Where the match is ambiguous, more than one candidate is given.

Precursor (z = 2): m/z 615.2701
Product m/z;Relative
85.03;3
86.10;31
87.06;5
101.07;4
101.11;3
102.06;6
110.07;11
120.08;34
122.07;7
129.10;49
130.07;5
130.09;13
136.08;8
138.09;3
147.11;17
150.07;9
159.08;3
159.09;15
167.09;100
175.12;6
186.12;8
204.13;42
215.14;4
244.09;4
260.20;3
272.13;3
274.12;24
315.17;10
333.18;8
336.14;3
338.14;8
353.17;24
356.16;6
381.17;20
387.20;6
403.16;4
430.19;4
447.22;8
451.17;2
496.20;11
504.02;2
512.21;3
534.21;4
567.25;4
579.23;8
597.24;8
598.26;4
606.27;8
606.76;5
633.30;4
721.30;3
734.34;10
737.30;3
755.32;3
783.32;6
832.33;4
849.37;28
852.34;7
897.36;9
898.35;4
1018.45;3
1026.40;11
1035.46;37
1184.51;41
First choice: (cam)-HWDTWNEGK (0.70) / H(cam)WDTWNEGK (0.20)
The peaks do not settle the modification site.
Annotation for the leading candidate: 167.09 a(1); 129.10 y(1)-H2O; 204.13 y(2); 1035.46 y(8); 849.37 y(7); 353.17 a(2); 381.17 b(2); 147.11 y(1); 159.09 immonium W; 130.09 y(1)-NH3; 496.20 b(3); 1026.40 b(7); 110.07 immonium H; 734.34 y(6); 315.17 y(3)-H2O; 897.36 b(6); 333.18 y(3); 186.12 y(2)-H2O; 579.23 b(4)-H2O; 597.24 b(4); 447.22 y(4); 606.27 precursor-H2O 2+; 102.06 immonium E; 783.32 b(5); 87.06 immonium N; 606.76 precursor-NH3 2+; 244.09 internal NE; 430.19 y(4)-NH3; 633.30 y(5); 403.16 internal WDT; 101.11 immonium K; 755.32 a(5)

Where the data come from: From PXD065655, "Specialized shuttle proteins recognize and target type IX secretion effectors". The sample under study is from Flavobacterium johnsoniae. The study asks which PorP/SprF-like shuttle proteins recognize Type B C-terminal domains (CTDs) of type IX secretion substrates in Flavobacterium johnsoniae. Strains producing sfGFP fused to various CTDs, or periplasmic sfGFP as a control, were cross-linked and anti-GFP pull-downs were analysed by label-free quantitative proteomics, with three biological replicates each injected three times. Sample details: strain: CJ1827 (streptomycin-resistant derivative of ATCC 17061); material: cell lysate; medium: Casitone Yeast Extract (CYE); extract: anti-GFP co-immunoprecipitation after DSSO cross-linking. Cleaved with trypsin. The spectra were recorded on Q Exactive Plus. Fragment peaks have been charge-reduced to 1+ wherever their charge could be determined.